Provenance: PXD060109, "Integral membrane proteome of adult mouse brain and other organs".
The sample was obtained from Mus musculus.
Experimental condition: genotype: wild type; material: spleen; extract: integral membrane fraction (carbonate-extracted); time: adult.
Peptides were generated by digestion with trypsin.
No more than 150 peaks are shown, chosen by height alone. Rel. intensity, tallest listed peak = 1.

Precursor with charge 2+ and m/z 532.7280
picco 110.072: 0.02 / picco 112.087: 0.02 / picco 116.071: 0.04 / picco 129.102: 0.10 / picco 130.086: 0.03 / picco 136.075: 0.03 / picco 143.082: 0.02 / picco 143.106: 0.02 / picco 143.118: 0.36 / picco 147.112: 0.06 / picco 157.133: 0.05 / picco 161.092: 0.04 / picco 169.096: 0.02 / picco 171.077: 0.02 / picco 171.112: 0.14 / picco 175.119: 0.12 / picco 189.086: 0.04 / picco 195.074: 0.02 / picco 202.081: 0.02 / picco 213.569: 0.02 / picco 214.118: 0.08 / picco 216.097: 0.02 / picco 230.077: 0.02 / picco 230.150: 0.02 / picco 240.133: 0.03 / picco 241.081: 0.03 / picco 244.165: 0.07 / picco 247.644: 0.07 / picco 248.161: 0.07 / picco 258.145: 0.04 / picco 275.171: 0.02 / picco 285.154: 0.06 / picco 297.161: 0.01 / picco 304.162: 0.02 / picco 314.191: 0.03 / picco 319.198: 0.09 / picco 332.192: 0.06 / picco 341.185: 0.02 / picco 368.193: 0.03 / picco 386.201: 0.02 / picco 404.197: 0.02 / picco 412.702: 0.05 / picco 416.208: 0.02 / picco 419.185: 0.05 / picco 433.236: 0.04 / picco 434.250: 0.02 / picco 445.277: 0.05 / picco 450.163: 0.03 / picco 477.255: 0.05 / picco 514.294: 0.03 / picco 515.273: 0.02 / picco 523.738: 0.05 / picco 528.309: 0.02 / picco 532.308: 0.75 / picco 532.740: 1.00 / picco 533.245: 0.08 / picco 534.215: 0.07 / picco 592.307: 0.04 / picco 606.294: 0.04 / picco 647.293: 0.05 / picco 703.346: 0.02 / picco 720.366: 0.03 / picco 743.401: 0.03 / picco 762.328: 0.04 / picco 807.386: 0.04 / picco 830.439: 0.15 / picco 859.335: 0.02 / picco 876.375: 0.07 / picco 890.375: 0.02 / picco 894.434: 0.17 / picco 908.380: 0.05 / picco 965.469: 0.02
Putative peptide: STNDIDDRE (90%)
Elemental formula: C40H65N13O21; Precursor mass error: -0.3 ppm; Matched intensity: 7%; Observed mass: 1063.441 Da
Ions assigned: y7 876.375; y5 647.293; y3 419.185; b2 189.086; a2 161.092; y6 762.328; y2 304.162; y7-17 859.335; imm R-17 112.087; b2-18 171.077